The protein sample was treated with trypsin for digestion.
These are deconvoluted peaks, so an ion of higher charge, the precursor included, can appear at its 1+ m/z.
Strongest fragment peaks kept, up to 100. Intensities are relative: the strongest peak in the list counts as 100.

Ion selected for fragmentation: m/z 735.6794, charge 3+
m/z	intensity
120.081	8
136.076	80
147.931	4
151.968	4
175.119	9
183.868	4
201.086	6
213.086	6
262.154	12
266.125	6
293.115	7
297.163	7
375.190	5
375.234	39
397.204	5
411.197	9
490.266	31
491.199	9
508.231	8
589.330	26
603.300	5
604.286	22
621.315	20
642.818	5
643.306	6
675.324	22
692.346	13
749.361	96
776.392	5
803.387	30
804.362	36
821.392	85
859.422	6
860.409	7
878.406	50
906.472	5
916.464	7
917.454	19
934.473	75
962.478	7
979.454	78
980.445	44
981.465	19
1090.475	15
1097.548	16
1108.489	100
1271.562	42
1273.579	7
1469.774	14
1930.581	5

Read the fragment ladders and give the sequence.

The neutral mass of the precursor (m/z 735.6794, 3+) is 2204.016 Da.

The y-ion series, read from the C-terminus, with a start of 19.018 (water plus a proton):
y1 175.119: +156.101 = R
y2 262.154: +87.035 = S
y3 375.234: +113.080 = L/I
y4 490.266: +115.032 = D
y5 589.330: +99.064 = V
y6 749.361: +160.031 = C(+57.02)
y7 878.406: +129.045 = E
y8 979.454: +101.048 = T
y9 1108.489: +129.035 = E
y10 1271.562: +163.073 = Y
From the last y ion to the whole peptide (MH+): 933.46 = unidentified residues

Reading from the N-terminal end, the b series starts at a proton (1.007):
b2 266.125: +265.118 = perhaps H + Q (order unknown)
b4 508.231: +242.106 = perhaps N + Q (order unknown)
b5 621.315: +113.084 = L/I
b6 692.346: +71.031 = A
b7 821.392: +129.046 = E
b8 934.473: +113.081 = L/I
b9 1097.548: +163.075 = Y

Reading, N- to C-terminus: <265.118><242.106>LAELYETEC[Carbamidomethyl]VDLSR (unresolved stretches are given as masses). Read L as L or I.

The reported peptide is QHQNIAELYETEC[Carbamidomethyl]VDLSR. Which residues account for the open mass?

- QH: calculated 265.117, observed 265.118
- QN: calculated 242.102, observed 242.106
The whole peptide comes to 2204.017 Da, against 2204.016 measured.

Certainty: 0.99
Fragment assignments: 136.076 is imm(Y), 175.119 is y1, 201.086 is internal AE, 262.154 is y2, 266.125 is b2, 293.115 is internal YE, 375.190 is y6++, 375.234 is y3, 411.197 is b7++, 490.266 is y4, 491.199 is b4-NH3, 508.231 is b4, 589.330 is y5, 603.300 is b5-H2O, 604.286 is b5-NH3, 621.315 is b5, 675.324 is b6-NH3, 692.346 is b6, 749.361 is y6, 803.387 is b7-H2O, 804.362 is b7-NH3, 821.392 is b7, 860.409 is y7-H2O, 878.406 is y7, 916.464 is b8-H2O, 917.454 is b8-NH3, 934.473 is b8, 979.454 is y8, 1090.475 is y9-H2O, 1097.548 is b9, 1108.489 is y9, 1271.562 is y10